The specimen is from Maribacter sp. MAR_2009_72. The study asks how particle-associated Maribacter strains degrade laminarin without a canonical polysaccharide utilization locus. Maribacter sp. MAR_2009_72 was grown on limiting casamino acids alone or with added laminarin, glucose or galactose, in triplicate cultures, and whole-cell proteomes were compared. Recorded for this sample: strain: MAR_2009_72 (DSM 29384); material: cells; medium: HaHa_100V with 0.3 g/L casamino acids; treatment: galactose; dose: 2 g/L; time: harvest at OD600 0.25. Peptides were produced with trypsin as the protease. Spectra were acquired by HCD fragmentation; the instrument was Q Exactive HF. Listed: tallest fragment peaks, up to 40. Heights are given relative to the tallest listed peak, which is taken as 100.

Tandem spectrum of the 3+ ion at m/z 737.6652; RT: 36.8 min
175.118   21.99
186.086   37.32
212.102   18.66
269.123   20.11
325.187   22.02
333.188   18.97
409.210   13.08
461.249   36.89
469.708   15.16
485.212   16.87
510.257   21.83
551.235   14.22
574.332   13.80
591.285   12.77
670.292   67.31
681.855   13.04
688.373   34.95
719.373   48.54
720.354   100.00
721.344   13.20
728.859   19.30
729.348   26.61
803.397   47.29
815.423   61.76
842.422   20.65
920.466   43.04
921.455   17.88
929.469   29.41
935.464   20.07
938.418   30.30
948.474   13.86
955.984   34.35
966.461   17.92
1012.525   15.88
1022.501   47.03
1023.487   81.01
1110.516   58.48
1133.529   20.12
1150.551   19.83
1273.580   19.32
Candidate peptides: {"AFHEANPGNYSGYDNIQTGR": "99%"}
Precursor error: -1.8 ppm | Share of listed intensity explained: 47% | Bonds covered: 12 of 19 | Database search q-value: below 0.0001 | Precursor neutral mass: 2209.974 Da
Peak identities: 1023.49 is y9, 670.29 is b6, 1110.52 is y10, 803.40 is y7, 186.09 is internal-AN, 461.25 is y4, 688.37 is y6, 938.42 is b9, 175.12 is y1, 269.12 is internal-NPG, 1273.58 is y11, 333.19 is y3, 212.10 is internal-NP, 966.46 is y8, 485.21 is b4, 469.71 is b9 2+, 551.24 is b10 2+, 574.33 is y5